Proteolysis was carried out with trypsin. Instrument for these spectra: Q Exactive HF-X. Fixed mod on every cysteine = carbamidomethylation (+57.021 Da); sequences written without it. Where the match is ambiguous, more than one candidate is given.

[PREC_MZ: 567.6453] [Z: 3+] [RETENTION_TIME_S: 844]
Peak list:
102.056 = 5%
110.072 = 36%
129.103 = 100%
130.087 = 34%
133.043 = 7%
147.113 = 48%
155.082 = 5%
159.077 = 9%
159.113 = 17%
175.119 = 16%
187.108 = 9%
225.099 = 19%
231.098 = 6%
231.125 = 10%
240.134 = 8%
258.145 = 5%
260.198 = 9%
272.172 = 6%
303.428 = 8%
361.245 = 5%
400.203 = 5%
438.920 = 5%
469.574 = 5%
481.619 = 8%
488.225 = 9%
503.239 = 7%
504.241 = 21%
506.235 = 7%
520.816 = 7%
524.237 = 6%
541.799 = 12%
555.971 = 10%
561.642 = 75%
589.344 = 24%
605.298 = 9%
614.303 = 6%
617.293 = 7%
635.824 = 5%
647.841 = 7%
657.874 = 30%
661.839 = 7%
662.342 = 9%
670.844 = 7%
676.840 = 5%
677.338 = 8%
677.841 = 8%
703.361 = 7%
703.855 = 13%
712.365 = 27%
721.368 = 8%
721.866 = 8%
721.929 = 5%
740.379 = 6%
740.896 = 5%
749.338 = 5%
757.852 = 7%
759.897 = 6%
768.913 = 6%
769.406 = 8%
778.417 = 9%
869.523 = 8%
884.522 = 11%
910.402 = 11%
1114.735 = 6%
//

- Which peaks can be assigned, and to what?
  y_1 147.113 | y_2 260.198 | y_3 361.245 | y_8 884.522 | y_9^2 520.816 | y_10^2 589.344 | y_11^2 657.874 | y_11^3 438.920 | y_12^2 721.929 | y_12^3 481.619 | b_10^2 614.303 | b_11^2 670.844 | b_12^2 721.368 | y_1-H2O 129.103 | y_1-NH3 130.087 | b_4-H2O 506.235 | b_6-H2O^2 400.203 | b_10-H2O^2 605.298 | b_11-H2O^2 661.839 | b_12-H2O^2 712.365 | b_13-H2O^2 768.913 | b_13-NH3^2 769.406 | a_1 102.056 | a_2 231.098 | prec-H2O^3 561.642 | int PG 155.082 | int EK-H2O 240.134 | int EK 258.145 | imm H 110.072 | b_11-H2O^2 M+1 662.342 | b_12^2 M+1 721.866

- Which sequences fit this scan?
  EEKHHRPGQQITLK
Certainty: very high
Runners-up: none close